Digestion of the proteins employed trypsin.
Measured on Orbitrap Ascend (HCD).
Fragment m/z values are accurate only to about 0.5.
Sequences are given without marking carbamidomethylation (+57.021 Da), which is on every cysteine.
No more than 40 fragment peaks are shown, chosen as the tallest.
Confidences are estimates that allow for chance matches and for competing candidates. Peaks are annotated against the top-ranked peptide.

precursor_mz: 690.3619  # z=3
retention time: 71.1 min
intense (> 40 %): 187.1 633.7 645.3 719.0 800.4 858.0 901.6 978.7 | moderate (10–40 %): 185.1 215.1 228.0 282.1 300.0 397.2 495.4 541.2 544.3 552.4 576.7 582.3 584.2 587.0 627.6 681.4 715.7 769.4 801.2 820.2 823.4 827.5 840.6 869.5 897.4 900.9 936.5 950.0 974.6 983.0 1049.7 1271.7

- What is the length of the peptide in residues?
  18 residues in total.

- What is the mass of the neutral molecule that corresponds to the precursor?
  Using (m/z − 1.00728) × 3, the mass is 2068.064 Da.

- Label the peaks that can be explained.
  185.1 [y1]; 282.1 [y2]; 544.3 [y4-H2O]; 552.4 [y9(2+)]; 633.7 [y16(3+)]; 645.3 [y11(2+)]; 719.0 [y12(2+)]; 800.4 [y13(2+)]; 858.0 [y14(2+)]; 901.6 [y15(2+)]; 950.0 [y16(2+)]; 978.7 [y17(2+)]; 1271.7 [y11-H2O]

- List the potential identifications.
  LGPSDYFGEIALLMNR(+10.01)PR(+10.01) [99%]

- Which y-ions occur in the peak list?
  y1, y2, y9, y11, y12, y13, y14, y15, y16 and y17.